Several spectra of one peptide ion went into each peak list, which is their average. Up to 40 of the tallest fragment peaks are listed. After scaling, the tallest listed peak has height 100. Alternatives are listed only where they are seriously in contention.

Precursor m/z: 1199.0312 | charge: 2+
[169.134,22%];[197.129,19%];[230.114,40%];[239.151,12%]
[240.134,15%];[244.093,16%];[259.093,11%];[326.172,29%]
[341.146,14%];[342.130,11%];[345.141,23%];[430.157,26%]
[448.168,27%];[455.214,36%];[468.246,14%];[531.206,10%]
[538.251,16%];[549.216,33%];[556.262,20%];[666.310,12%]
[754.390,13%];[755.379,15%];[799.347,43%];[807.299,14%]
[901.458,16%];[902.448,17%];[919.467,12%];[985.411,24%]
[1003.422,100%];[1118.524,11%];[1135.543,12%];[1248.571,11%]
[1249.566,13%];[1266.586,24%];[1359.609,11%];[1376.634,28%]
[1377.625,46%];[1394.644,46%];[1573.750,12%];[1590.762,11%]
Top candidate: QKLDTWFSEMQPVEETQDGE (prob. 0.90)
Formula: C103H153N25O39S
Protein: Probable GTP-binding protein EngB (engB, P0A6P7)
Location: 191-210
Taxon: Escherichia coli
Interpreted peaks: int. PV-CO 169.134 | int. PV 197.129 | int. TQ 230.114 | b2-H2O 239.151 | b2-NH3 240.134 | int. QD 244.093 | int. EE 259.093 | int. PVE 326.172 | int. TQD 345.141 | y4-H2O 430.157 | y4 448.168 | int. PVEE 455.214 | b4-NH3 468.246 | y5-H2O 531.206 | y5 549.216 | int. PVEET 556.262 | b6-H2O 754.390 | b6-NH3 755.379 | y7 807.299 | b7-H2O 901.458 | b7-NH3 902.448 | b7 919.467 | y9-H2O 985.411 | y9 1003.422 | b9-NH3 1118.524 | b9 1135.543 | b10-H2O 1248.571 | b10-NH3 1249.566 | b10 1266.586 | b11-H2O 1376.634 | b11-NH3 1377.625 | b11 1394.644 | b13-NH3 1573.750 | b13 1590.762

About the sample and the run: Species sampled: Escherichia coli. Fragmentation type: HCD.